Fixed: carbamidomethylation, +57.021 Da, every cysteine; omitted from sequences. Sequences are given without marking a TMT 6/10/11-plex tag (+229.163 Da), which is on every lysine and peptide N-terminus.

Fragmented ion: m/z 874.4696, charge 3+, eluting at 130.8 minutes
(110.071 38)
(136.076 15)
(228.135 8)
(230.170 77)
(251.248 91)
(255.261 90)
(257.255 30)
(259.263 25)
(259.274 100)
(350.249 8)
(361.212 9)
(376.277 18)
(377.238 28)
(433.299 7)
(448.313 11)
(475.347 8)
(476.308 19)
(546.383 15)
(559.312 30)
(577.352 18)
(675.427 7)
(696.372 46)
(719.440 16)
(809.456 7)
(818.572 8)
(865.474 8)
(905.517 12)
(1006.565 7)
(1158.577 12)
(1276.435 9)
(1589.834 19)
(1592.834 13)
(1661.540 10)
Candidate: MPTHIINLYDTSTAEETVK
Estimated probability: 90%
Theoretical neutral mass: 2620.3824 Da
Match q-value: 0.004
Protein: Link domain-containing protein (MGAL_10B058414, A0A8B6BRW7)
Species: Mytilus galloprovincialis
Measured neutral mass: 2620.387 Da
Peaks accounted for: intact tag (230.170) | b4 (696.372) | H immonium (110.071) | b3 (559.312) | y1 (376.277) | Y immonium (136.076) | y6 (905.517) | b1 (361.212) | y2 (475.347) | b5 (809.456) | y7 (1006.565)

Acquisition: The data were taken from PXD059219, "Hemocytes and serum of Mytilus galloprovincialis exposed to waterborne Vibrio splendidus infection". Sample source (organism): Mytilus galloprovincialis. Experimental condition: run type: fraction series; material: hemocytes; tmt mix: 5 control and 5 Vibrio splendidus infected pools; fraction: high pH fraction 6. The enzyme used for digestion was trypsin. Instrument = LTQ Orbitrap Elite.